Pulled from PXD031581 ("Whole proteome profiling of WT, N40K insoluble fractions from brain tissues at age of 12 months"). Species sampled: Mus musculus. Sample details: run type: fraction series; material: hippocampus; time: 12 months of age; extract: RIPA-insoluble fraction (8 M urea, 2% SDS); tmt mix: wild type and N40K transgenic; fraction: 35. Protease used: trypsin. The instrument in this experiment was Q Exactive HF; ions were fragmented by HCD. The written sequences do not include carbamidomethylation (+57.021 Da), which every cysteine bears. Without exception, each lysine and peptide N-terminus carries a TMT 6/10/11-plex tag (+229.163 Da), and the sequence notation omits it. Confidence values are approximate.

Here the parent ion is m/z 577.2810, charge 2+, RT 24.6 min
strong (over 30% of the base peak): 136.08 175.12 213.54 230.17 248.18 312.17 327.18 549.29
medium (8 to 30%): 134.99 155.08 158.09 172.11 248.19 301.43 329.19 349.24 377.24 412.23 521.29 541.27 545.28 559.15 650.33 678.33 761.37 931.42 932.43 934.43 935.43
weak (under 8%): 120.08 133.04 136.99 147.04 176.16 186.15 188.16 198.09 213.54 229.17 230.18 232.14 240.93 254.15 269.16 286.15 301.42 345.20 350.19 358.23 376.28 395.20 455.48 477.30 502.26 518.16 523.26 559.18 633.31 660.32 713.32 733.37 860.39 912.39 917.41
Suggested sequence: FGDEM(ox)PGR
Reliability: 99%
Monoisotopic mass: 1152.5436 Da
Error: +3.3 ppm
Explained intensity: 46%
Backbone bonds with an ion: 6 of 7
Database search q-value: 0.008
Neutral mass: 1152.547 Da
Order not fixed by the main ion series: G2-D3
Matched peaks: [(120.08, "immonium F"), (158.09, "y1-NH3"), (175.12, "y1"), (230.17, "cleaved tag"), (232.14, "y2"), (312.17, "y3-NH3"), (329.19, "y3"), (349.24, "a1"), (377.24, "b1"), (412.23, "y4-CH4SO"), (521.29, "a3"), (541.27, "y5-CH4SO"), (545.28, "parent-CH4SO^2"), (549.29, "b3"), (650.33, "a4"), (660.32, "b4-H2O"), (678.33, "b4"), (713.32, "y7-CH4SO"), (761.37, "b5-CH4SO")]